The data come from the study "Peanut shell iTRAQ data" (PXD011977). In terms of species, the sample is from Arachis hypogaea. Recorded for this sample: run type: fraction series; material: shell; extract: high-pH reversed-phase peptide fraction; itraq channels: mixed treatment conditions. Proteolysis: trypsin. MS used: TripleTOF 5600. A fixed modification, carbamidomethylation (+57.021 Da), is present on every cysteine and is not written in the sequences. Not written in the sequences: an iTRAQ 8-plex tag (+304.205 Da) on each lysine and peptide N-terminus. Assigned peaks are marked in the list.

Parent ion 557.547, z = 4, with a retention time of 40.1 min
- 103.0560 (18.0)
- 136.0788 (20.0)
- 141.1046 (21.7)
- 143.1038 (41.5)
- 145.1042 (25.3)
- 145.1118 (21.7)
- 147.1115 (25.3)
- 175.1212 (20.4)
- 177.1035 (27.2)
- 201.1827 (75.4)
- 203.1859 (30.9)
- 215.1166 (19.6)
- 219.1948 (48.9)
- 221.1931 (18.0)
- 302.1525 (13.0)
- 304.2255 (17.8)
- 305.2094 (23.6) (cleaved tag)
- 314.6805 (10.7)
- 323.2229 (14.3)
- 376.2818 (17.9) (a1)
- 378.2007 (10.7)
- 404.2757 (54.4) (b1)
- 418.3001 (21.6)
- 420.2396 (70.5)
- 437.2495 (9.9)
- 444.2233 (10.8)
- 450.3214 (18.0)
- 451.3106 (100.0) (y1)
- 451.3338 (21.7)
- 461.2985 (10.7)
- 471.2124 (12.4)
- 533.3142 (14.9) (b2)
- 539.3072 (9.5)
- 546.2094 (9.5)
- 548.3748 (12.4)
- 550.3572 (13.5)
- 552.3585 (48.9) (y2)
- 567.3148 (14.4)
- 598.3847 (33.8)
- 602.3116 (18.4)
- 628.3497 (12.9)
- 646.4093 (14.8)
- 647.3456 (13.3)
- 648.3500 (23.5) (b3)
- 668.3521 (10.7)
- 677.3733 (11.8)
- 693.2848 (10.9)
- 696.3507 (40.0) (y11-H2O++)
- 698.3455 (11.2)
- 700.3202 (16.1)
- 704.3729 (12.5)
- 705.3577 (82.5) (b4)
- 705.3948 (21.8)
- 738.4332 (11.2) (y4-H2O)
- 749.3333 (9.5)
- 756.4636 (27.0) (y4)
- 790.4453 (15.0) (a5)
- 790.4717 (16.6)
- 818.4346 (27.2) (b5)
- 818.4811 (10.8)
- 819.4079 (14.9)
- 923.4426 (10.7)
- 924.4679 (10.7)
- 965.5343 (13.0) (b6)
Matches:
- VEDGIFGTSGGFGFTK	90%
Monoisotopic mass: 2226.1782 Da
Cleavages seen: 9 of 15
Stretches of unproven order: G7-F12, G13-F14